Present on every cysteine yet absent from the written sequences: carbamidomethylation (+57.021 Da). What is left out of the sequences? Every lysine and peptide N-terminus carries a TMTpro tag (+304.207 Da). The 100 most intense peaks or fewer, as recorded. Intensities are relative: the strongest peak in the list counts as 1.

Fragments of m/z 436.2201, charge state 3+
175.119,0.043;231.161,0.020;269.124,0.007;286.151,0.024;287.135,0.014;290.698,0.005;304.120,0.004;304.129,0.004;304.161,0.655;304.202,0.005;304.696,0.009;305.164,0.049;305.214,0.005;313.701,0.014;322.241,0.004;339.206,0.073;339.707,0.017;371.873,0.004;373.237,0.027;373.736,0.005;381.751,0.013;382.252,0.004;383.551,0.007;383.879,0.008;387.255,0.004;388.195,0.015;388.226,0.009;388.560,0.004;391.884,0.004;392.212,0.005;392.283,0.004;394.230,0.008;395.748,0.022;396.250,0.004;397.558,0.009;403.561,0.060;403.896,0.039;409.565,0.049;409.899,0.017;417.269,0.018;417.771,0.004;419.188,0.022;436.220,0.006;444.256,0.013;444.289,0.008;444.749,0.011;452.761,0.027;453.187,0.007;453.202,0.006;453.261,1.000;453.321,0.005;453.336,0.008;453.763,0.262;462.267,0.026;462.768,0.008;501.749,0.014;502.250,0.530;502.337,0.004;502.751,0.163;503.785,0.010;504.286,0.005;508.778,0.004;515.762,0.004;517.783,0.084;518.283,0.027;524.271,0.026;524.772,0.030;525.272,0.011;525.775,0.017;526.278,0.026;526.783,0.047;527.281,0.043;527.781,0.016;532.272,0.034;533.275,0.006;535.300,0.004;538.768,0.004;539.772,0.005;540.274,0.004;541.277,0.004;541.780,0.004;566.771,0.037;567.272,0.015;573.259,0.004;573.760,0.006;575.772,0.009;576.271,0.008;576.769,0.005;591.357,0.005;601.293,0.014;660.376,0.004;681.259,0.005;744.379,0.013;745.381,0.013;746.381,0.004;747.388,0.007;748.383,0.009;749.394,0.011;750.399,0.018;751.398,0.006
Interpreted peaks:
- 175.119: y1 +R
- 304.161: y2 +E
- 419.188: y3 +D
- 532.272: y4 +L
- 231.161: b1++ +R
- 304.696: b2++ +F
- 388.195: b3++ +S[Phospho]
- 502.250: b5++ +LD
- 566.771: b6++ +E
- 286.151: y2-H2O
- 287.135: y2-NH3
- 601.293: y5-H3PO4
- 681.259: y5-H2O
- 591.357: b2-NH3
- 339.206: b3-H3PO4++
- 395.748: b4-H3PO4++
- 453.261: b5-H3PO4++
- 517.783: b6-H3PO4++
- 747.388: a3
- 403.561: prec-H3PO4+++
- 436.220: prec+++
- 305.214: intact tag
- 305.164: y2 isotope
- 339.707: b3-H3PO4++ isotope
- 396.250: b4-H3PO4++ isotope
- 403.896: prec-H3PO4+++ isotope
- 453.763: b5-H3PO4++ isotope
- 502.751: b5++ isotope
- 518.283: b6-H3PO4++ isotope
- 533.275: y4 isotope
- 567.272: b6++ isotope
Best candidate: RFS[Phospho]LDER (confidence 0.99)
Modifications: phosphorylation on S3; Chemical formula: C47[13C]7H89N14[15N]2O19P; Calculated monoisotopic mass: 1305.6403 Da; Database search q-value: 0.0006; From protein: Lysine-specific demethylase 3B (Kdm3b, Q6ZPY7); Neutral mass: 1305.638 Da

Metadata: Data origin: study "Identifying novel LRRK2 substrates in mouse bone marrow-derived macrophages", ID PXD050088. Source species: Mus musculus. Recorded for this sample: material: bone marrow-derived macrophages. Proteins were proteolysed with trypsin. Fragmentation: CID; instrument: Orbitrap Eclipse.